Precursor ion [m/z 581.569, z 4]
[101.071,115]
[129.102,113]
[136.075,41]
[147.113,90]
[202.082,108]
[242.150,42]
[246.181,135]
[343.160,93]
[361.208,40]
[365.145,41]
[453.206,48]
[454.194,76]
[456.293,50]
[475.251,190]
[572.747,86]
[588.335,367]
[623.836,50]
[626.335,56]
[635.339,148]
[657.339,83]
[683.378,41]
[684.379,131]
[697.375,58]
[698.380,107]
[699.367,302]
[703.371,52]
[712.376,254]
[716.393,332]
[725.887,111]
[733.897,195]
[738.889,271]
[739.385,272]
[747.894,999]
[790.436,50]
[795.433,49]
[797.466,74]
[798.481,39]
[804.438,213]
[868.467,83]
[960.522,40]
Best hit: SNGVLRKEHFTPGAIQLNDVK
Chance of being right: 99%
Next best: none in contention
Modifications: none; Chemical formula: C102H167N31O31; Monoisotopic mass: 2322.2444 Da; Share of listed intensity explained: 78%; Cleavages seen: 10 of 20; Source protein: Tyrosine--tRNA ligase (Amuc_0140, B2ULU0); Protein's organism: Akkermansia muciniphila; Residues the ladder does not order: S1-N2, G3-T11, P12-G13
Assigned peaks: Imm-Q 101.071, y1-H2O 129.102, y1 147.113, b2 202.082, IQ internal 242.150, y2 246.181, LND internal 343.160, y3 361.208, y4 475.251, y5 588.335, b11-H2O++ 626.335, b11++ 635.339, y6-H2O 698.380, y6-NH3 699.367, b13-H2O++ 703.371, b13++ 712.376, y6 716.393, b14-H2O++ 738.889, b14-NH3++ 739.385, b14++ 747.894, b15-H2O++ 795.433, b15++ 804.438, b16++ 868.467
Apparently also in the isolation window: SNYLNNPIAR, 2+, precursor 581.31. Ions: b3 365.145, y4 456.293, y6 684.379, y7 797.466, y8 960.522

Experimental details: The biological material was derived from Akkermansia muciniphila ATCC BAA-835. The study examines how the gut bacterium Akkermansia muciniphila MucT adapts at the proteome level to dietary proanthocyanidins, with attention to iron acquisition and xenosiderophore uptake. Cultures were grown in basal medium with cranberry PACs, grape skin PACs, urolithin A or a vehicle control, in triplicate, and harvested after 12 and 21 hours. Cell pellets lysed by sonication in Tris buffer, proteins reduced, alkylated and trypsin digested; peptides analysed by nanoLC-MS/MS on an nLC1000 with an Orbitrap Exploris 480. Sample conditions: strain: MucT (ATCC BAA-835); material: cells; medium: basal medium; treatment: vehicle control; time: 21 h. Digestion of the proteins employed trypsin. Acquisition: HCD on Orbitrap Exploris 480.